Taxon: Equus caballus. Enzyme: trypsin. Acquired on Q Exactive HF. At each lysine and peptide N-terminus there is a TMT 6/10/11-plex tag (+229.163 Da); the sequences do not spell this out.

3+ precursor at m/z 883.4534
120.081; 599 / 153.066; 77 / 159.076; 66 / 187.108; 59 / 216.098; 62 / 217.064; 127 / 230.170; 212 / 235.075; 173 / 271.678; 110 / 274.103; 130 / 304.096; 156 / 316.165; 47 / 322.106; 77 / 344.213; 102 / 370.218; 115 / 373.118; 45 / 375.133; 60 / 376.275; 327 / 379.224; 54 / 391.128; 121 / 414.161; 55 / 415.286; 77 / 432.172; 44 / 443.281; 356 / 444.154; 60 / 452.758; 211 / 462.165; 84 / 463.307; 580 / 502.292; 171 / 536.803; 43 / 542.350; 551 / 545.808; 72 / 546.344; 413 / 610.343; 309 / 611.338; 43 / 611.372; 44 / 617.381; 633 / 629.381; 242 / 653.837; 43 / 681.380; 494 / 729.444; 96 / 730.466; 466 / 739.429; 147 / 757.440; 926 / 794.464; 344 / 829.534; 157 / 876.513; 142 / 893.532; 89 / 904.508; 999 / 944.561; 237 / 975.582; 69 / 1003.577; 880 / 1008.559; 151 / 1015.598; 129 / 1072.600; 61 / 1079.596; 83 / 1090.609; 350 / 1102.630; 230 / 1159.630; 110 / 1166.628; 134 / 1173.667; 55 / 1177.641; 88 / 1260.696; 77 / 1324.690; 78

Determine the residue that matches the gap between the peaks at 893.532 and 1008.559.
A gap of 115.027 fits aspartate (D), residue mass 115.027.

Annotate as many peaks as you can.
  376.275 y_1
  463.307 y_2
  610.343 y_3
  681.380 y_4
  794.464 y_5
  893.532 y_6
  1008.559 y_7
  1079.596 y_8
  1166.628 y_9
  344.213 b_1
  443.281 b_2
  542.350 b_3
  629.381 b_4
  757.440 b_5
  904.508 b_6
  1003.577 b_7
  1090.609 b_8
  1177.641 b_9
  546.344 y_3-CH4SO
  617.381 y_4-CH4SO
  730.466 y_5-CH4SO
  829.534 y_6-CH4SO
  876.513 y_6-NH3
  944.561 y_7-CH4SO
  1015.598 y_8-CH4SO
  1102.630 y_9-CH4SO
  1173.667 y_10-CH4SO
  1260.696 y_11-CH4SO
  611.372 b_4-H2O
  739.429 b_5-H2O
  1072.600 b_8-H2O
  1159.630 b_9-H2O
  415.286 a_2
  729.444 a_5
  975.582 a_7
  1324.690 p^2
  159.076 internal-SA
  187.108 internal-VS
  216.098 internal-SQ
  217.064 internal-SM[+15.9949]-H2O
  235.075 internal-SM[+15.9949]
  274.103 internal-SAD
  304.096 internal-SSM[+15.9949]-H2O
  322.106 internal-SSM[+15.9949]
  120.081 imm. F
  230.170 intact tag

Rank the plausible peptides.
NVVSQFVSSM[+15.9949]SASADVLAM[+15.9949]SK
ID confidence: 99%
Alternative assignments: -

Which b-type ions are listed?
b1, b2, b3, b4, b5, b6, b7, b8 and b9.

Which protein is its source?
Cytochrome b-c1 complex subunit Rieske, mitochondrial (UQCRFS1, F6QGE9), residues 131 to 151 (other genes whose proteins hold it: 1).

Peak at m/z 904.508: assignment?
mz=904.508; ion=b_6; description=the first 6 residues (NVVSQF), charge 1+